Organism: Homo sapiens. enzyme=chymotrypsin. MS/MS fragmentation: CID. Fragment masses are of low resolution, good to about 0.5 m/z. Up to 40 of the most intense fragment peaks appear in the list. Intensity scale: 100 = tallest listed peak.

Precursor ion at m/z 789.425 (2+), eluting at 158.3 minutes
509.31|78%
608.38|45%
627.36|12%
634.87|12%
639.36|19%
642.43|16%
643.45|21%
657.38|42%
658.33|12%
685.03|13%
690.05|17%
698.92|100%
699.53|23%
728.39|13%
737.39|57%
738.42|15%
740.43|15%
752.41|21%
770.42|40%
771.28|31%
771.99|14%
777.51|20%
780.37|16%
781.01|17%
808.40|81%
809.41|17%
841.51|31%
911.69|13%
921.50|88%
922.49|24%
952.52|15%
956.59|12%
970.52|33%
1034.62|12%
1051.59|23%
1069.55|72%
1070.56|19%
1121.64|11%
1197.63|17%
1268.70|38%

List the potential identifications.
LDLDSIIAEVKAQY
Confidence: 0.99

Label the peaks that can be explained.
509.31 (y4) | 608.38 (y5) | 737.39 (y6) | 808.40 (y7) | 921.50 (y8) | 1034.62 (y9) | 1121.64 (y10) | 657.38 (b6) | 770.42 (b7) | 841.51 (b8) | 970.52 (b9) | 1069.55 (b10) | 1197.63 (b11) | 1268.70 (b12) | 634.87 (b12^2+) | 698.92 (b13^2+) | 639.36 (b6-H2O) | 752.41 (b7-H2O) | 952.52 (b9-H2O) | 1051.59 (b10-H2O) | 780.37 (p-H2O^2+) | 658.33 (b6 isotope) | 738.42 (y6 isotope) | 809.41 (y7 isotope) | 922.49 (y8 isotope) | 1070.56 (b10 isotope)